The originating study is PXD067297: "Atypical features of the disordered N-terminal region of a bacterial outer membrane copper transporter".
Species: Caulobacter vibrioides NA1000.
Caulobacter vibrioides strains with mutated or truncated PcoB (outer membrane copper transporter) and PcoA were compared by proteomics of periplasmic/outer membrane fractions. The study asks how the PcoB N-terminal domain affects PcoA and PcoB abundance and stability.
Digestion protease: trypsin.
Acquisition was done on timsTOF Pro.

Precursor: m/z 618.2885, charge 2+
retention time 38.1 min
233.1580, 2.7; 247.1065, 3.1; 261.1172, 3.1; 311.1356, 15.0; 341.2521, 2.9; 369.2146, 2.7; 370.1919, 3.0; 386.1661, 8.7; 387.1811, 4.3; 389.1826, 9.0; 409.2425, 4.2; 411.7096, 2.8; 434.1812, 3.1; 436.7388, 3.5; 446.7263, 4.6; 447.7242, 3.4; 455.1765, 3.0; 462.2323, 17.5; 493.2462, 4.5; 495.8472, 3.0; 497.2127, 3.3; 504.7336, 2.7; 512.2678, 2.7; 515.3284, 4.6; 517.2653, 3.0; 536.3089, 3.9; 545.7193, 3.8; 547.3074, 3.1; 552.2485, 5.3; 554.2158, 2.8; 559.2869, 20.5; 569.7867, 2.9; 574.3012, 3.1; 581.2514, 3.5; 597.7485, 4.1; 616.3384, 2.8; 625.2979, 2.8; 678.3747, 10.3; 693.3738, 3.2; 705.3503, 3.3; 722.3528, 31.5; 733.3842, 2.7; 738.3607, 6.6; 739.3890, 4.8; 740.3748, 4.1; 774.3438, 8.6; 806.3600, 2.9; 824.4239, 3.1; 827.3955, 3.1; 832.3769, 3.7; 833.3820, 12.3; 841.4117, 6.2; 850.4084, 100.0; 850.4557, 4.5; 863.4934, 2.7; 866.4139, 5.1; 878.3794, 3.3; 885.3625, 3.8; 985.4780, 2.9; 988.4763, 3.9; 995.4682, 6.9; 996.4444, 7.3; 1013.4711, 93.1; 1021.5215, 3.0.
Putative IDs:
1. KGFEPYQYFG - 98%
Calculated monoisotopic mass: 1234.5659 Da
Precursor error: -2.8 ppm
Share of listed intensity explained: 62%
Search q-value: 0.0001
Protein: Ferrichrome-iron receptor (CCNA_01856, A0A0H3C999)
Organism: Caulobacter vibrioides
Precursor neutral mass: 1234.562 Da
Termini: one end was not made by the enzyme
Identified fragments:
233.1580, 2.7 <unassigned>; 247.1065, 3.1 <unassigned>; 261.1172, 3.1 <unassigned>; 311.1356, 15.0 <unassigned>; 341.2521, 2.9 <unassigned>; 369.2146, 2.7 <unassigned>; 370.1919, 3.0 <unassigned>; 386.1661, 8.7 <y3>; 387.1811, 4.3 <unassigned>; 389.1826, 9.0 <PYQ internal>; 409.2425, 4.2 <unassigned>; 411.7096, 2.8 <unassigned>; 434.1812, 3.1 <unassigned>; 436.7388, 3.5 <unassigned>; 446.7263, 4.6 <unassigned>; 447.7242, 3.4 <unassigned>; 455.1765, 3.0 <unassigned>; 462.2323, 17.5 <b4>; 493.2462, 4.5 <unassigned>; 495.8472, 3.0 <unassigned>; 497.2127, 3.3 <unassigned>; 504.7336, 2.7 <unassigned>; 512.2678, 2.7 <unassigned>; 515.3284, 4.6 <unassigned>; 517.2653, 3.0 <unassigned>; 536.3089, 3.9 <unassigned>; 545.7193, 3.8 <unassigned>; 547.3074, 3.1 <unassigned>; 552.2485, 5.3 <PYQY internal>; 554.2158, 2.8 <unassigned>; 559.2869, 20.5 <b5>; 569.7867, 2.9 <unassigned>; 574.3012, 3.1 <unassigned>; 581.2514, 3.5 <unassigned>; 597.7485, 4.1 <unassigned>; 616.3384, 2.8 <unassigned>; 625.2979, 2.8 <unassigned>; 678.3747, 10.3 <unassigned>; 693.3738, 3.2 <unassigned>; 705.3503, 3.3 <unassigned>; 722.3528, 31.5 <b6>; 733.3842, 2.7 <unassigned>; 738.3607, 6.6 <unassigned>; 739.3890, 4.8 <unassigned>; 740.3748, 4.1 <unassigned>; 774.3438, 8.6 <y6>; 806.3600, 2.9 <unassigned>; 824.4239, 3.1 <unassigned>; 827.3955, 3.1 <unassigned>; 832.3769, 3.7 <unassigned>; 833.3820, 12.3 <b7-NH3>; 841.4117, 6.2 <unassigned>; 850.4084, 100.0 <b7>; 850.4557, 4.5 <unassigned>; 863.4934, 2.7 <unassigned>; 866.4139, 5.1 <unassigned>; 878.3794, 3.3 <unassigned>; 885.3625, 3.8 <unassigned>; 985.4780, 2.9 <a8>; 988.4763, 3.9 <unassigned>; 995.4682, 6.9 <b8-H2O>; 996.4444, 7.3 <b8-NH3>; 1013.4711, 93.1 <b8>; 1021.5215, 3.0 <unassigned>.